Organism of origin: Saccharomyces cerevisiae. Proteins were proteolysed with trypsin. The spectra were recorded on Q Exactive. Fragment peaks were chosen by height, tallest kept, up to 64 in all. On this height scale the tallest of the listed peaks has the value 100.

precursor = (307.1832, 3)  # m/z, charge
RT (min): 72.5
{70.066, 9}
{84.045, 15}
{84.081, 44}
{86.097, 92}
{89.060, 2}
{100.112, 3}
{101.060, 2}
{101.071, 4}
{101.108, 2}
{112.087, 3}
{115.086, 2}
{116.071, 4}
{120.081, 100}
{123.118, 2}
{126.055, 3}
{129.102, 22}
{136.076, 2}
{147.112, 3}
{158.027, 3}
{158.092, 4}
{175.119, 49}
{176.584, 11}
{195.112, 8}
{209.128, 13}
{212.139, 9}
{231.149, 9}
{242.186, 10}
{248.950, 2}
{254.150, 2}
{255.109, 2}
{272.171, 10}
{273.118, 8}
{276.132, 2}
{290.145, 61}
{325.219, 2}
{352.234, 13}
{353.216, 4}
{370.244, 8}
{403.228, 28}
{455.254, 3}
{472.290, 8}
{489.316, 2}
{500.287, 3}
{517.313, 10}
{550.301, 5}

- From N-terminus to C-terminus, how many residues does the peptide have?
  7 residues.

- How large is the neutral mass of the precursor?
  A neutral mass of 918.528 Da follows from (m/z − 1.00728) × 3.

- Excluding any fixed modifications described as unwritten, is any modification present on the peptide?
  No, none to report.

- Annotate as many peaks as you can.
  175.119 (y1 +R), 290.145 (y2 +D), 403.228 (y3 +L), 550.301 (y4 +F), 242.186 (b2 +KL), 370.244 (b3 +Q), 517.313 (b4 +F), 158.092 (y1-NH3), 273.118 (y2-NH3), 352.234 (b3-H2O), 353.216 (b3-NH3), 500.287 (b4-NH3), 101.108 (a1), 489.316 (a4), 276.132 (internal QF), 84.045 (imm. Q-NH3), 84.081 (imm. K-NH3), 86.097 (imm. L/I), 101.071 (imm. Q), 112.087 (imm. R-NH3), 120.081 (imm. F)

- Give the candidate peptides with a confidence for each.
  1) KLQFLDR, 99%

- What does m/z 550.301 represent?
  m/z 550.301 is identified as y4, representing the last 4 residues (FLDR), charge 1+.

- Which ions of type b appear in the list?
  b2, b3 and b4.

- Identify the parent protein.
  RNA-binding protein NAB6 (NAB6, Q03735), residues 370 to 376.